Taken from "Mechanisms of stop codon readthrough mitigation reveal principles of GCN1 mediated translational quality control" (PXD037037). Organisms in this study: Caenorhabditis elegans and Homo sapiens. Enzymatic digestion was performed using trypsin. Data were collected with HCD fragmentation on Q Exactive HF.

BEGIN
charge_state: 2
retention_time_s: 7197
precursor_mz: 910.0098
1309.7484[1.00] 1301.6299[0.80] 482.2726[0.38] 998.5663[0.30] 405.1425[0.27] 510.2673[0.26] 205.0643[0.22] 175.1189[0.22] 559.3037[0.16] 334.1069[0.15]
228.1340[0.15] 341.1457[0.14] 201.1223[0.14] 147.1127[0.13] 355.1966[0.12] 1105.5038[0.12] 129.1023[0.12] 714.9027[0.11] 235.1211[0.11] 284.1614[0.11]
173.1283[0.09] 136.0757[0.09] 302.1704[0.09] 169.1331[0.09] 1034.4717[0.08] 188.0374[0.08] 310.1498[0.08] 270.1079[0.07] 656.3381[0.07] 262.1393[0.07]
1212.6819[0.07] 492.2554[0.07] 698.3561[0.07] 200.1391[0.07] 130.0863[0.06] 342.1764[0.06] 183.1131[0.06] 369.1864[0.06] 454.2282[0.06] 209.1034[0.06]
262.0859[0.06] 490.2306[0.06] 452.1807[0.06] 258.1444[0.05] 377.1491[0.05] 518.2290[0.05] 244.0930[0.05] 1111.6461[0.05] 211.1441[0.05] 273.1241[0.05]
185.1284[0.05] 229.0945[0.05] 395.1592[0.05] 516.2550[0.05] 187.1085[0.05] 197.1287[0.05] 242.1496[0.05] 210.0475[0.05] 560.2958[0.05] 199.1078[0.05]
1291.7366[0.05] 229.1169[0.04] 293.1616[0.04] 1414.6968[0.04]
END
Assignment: SITAHPTLPLAASVGIDR
Est. probability: 90%
Chemical formula: C80H135N23O25 | Mass error: +2.8 ppm | Bond coverage: 7 of 17 | Protein: WD repeat-containing protein 74 (CELE_T06E6.1, O45757) | Observed mass: 1818.005 Da | Residues the ladder does not order: S1-I2, A4-H5, P9-D17
Assignments:
ion	m/z
a2	173.1283
y1	175.1189
b2-H2O	183.1131
b2	201.1223
internal ASV	258.1444
b3-H2O	284.1614
b3	302.1704
internal TAH	310.1498
b4-H2O	355.1966
a5	482.2726
b5-H2O	492.2554
b5	510.2673
y14-H2O 2+	714.9027
y10	998.5663
y11	1111.6461
y12	1212.6819
y13-H2O	1291.7366
y13	1309.7484
Likely interfering peptide: GM(ox)EAIPVAGGAFSNYYR/2 at m/z 909.93, with b2 205.0643, b3 334.1069, b4 405.1425, b5 518.2290, y9 1034.4717, y10 1105.5038, y12 1301.6299